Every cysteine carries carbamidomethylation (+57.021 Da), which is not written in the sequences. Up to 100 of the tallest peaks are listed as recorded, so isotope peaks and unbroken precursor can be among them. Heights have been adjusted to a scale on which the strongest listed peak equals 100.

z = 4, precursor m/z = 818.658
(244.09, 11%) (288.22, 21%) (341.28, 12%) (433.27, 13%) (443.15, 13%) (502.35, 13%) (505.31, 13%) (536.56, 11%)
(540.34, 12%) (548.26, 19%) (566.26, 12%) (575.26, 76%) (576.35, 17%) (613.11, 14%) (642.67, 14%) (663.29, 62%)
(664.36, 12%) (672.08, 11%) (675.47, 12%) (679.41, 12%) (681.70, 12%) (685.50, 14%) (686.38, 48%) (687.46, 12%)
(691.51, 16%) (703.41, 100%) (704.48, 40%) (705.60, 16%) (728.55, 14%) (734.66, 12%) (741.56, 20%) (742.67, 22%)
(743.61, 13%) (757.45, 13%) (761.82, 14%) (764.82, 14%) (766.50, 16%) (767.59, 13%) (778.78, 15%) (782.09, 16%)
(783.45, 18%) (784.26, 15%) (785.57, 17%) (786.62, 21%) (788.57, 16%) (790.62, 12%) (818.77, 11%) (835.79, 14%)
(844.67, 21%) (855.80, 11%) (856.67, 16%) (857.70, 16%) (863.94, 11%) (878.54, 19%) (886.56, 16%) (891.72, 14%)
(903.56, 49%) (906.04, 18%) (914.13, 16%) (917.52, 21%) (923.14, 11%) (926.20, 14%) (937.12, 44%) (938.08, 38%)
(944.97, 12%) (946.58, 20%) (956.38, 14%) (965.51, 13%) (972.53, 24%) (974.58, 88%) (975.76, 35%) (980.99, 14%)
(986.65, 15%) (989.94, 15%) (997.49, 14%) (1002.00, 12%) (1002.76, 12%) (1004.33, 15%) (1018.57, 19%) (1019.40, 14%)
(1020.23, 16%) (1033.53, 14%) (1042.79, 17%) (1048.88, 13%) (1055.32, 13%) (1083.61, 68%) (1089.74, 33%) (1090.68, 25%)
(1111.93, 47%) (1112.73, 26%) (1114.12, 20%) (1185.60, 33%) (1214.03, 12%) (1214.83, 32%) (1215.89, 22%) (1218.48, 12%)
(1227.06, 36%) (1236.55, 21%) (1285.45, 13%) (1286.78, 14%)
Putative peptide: LLIEMEDWKGDKVMAIYEGFTVQNEANK
ID confidence: confident, 98%
Alternative assignments: nothing close
PTMs: none; Chemical formula: C146H227N35O46S2; Calculated mass: 3270.5941 Da; Explained intensity: 24%; Backbone bonds with an ion: 7 of 27
Peak annotations: 575.26 y5 | 576.35 y5 isotope | 686.38 y18+++ or y6-NH3 | 703.41 y6 | 704.48 y6 isotope | 903.56 y8 | 937.12 b16++ | 1018.57 b17++ | 1111.93 b19++ | 1214.83 y21++ | 1236.55 y11 | 1285.45 b22++

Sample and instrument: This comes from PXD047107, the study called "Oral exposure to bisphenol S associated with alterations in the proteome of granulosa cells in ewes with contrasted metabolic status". Taxon: Ovis aries. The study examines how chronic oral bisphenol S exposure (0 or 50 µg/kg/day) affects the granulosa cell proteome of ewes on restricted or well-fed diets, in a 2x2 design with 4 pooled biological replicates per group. Conditions of this sample: strain: Ile-de-France; material: granulosa cells from preovulatory follicles; fraction: gel band 1. The proteins underwent trypsin digestion. Spectra from LTQ Orbitrap Velos. Expect fragment mass errors of up to 0.5 m/z.